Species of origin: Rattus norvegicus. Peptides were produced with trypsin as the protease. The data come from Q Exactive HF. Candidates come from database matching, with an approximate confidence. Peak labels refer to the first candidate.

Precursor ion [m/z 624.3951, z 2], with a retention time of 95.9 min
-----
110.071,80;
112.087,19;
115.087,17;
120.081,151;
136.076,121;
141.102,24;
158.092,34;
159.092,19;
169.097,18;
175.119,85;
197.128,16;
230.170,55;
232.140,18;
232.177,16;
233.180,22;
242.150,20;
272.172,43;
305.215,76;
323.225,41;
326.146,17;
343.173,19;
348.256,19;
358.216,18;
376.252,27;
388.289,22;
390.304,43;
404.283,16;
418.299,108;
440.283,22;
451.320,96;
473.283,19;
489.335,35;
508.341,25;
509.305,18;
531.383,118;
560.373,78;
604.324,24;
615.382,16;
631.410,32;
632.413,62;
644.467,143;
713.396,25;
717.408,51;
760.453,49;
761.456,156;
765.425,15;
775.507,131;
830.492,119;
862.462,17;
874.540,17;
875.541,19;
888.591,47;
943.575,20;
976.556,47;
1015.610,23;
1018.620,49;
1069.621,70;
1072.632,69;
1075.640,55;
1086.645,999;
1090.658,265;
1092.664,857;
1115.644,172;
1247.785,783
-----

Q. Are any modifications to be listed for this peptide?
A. Yes. To report: a TMTpro tag on the N-terminus.

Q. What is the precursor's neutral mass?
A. Taking the proton mass 1.00728 off the m/z and then multiplying by 2 gives 1246.776 Da.

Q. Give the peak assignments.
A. 175.119 is y1 | 232.140 is y2 | 473.283 is y4 | 604.324 is y5 | 717.408 is y6 | 830.492 is y7 | 418.299 is b1 | 531.383 is b2 | 644.467 is b3 | 775.507 is b4 | 888.591 is b5 | 158.092 is y1-17 | 343.173 is y3-17 | 390.304 is a1 | 1247.785 is parent | 112.087 is Imm-R-17 | 305.215 is tag ion

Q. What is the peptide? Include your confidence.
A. [TMTpro]-ILLMLQGR
Estimated probability: 99%

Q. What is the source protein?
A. Ectopic P-granules 5 autophagy tethering factor (Epg5, A0A0G2JZ84), residues 2442 to 2449.

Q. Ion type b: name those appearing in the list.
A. b1, b2, b3, b4 and b5.

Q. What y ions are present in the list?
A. y1, y2, y4, y5, y6 and y7.